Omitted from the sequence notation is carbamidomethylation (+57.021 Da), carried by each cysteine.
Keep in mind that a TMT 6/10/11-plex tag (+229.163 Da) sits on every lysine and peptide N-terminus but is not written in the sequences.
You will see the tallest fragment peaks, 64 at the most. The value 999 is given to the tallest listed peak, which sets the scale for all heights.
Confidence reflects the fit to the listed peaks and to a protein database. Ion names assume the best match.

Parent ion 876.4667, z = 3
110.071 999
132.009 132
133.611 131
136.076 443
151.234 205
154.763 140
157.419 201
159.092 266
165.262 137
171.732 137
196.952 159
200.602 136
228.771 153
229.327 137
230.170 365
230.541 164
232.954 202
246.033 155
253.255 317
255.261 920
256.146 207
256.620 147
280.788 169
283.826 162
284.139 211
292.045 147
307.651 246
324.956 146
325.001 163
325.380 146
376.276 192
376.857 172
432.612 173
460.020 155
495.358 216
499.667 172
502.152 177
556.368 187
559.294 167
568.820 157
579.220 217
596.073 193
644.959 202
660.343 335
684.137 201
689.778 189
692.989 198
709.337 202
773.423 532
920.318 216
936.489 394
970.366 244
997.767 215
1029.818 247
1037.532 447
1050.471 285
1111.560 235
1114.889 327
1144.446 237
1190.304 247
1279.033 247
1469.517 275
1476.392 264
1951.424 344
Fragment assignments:
imm(H) 110.07
imm(Y) 136.08
imm(W) 159.09
cleaved tag 230.17
y1 376.28
b3 559.29
b4 660.34
b5 773.42
b6 936.49
b7 1037.53
Best hit: VDDTIYTHWILASNTEYK
Confidence: strong
PTMs: only the fixed ones
Mass error: +3.7 ppm
Share of listed intensity explained: 27%
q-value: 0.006
Protein: Uncharacterized protein (MGAL_10B048265, A0A8B6FMY9)
Protein positions: 127-144
Protein's organism: Mytilus galloprovincialis
Stretches of unproven order: V1-D3, H8-Y17

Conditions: The sample originates from Mytilus galloprovincialis. Sample conditions: run type: fraction series; material: hemocytes; tmt mix: 5 control and 5 Vibrio splendidus infected pools; fraction: high pH fraction 8. Proteins were cut into peptides with trypsin. The instrument was LTQ Orbitrap Elite.